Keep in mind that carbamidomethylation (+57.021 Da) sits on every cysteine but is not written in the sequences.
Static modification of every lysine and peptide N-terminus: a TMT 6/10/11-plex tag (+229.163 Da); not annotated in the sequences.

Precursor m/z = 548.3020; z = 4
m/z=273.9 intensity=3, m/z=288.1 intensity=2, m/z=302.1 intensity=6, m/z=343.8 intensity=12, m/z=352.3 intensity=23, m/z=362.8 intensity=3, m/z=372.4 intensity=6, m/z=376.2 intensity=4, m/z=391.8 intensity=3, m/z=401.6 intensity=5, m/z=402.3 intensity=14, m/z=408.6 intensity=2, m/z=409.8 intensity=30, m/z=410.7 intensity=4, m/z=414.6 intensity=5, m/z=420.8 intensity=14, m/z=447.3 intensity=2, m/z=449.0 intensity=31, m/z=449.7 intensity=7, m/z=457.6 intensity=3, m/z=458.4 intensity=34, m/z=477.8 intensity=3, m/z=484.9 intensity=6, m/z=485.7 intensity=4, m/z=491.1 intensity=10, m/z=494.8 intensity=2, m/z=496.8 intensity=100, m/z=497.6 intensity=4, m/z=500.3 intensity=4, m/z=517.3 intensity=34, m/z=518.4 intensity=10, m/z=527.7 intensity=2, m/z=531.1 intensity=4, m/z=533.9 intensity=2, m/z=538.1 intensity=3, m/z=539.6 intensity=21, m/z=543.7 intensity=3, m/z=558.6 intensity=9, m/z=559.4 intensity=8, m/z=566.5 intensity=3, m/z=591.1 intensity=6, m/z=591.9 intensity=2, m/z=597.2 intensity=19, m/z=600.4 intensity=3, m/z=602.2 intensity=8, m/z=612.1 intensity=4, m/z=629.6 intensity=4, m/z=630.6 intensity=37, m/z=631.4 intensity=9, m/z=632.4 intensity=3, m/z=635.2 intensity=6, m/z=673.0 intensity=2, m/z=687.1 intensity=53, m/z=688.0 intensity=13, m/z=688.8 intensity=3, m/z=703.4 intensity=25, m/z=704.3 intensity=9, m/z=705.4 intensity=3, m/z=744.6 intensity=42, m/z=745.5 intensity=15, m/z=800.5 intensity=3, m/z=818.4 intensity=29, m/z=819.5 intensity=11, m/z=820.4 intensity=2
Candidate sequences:
#1 KHPFFSGIDWDNIR | high, 99%
Mods: only the fixed ones
Mass error: +0.1 ppm
Explained intensity: 66%
Cleavages seen: 8 of 13
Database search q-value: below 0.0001
Taxon: Homo sapiens
Residues whose order the peaks leave open: K1-F5, I13-R14
Fragment ions: 288.1 = y2+; 352.3 = y5++; 402.3 = y3+; 409.8 = y6++; 420.8 = b7+++; 458.4 = b8+++; 494.8 = y8++; 496.8 = b9+++; 517.3 = y4+; 518.4 = y4+ isotope; 558.6 = b5++; 597.2 = b11+++; 630.6 = b7++; 687.1 = b8++; 703.4 = y5+; 704.3 = y5+ isotope; 744.6 = b9++; 818.4 = y6+; 819.5 = y6+ isotope

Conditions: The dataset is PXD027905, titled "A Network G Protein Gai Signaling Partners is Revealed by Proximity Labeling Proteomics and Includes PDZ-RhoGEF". Taxonomy: Homo sapiens. Proteolysis was carried out with trypsin. For these measurements the instrument was Orbitrap Fusion and fragmentation was done by CID. Expect fragment mass errors of up to 0.5 m/z.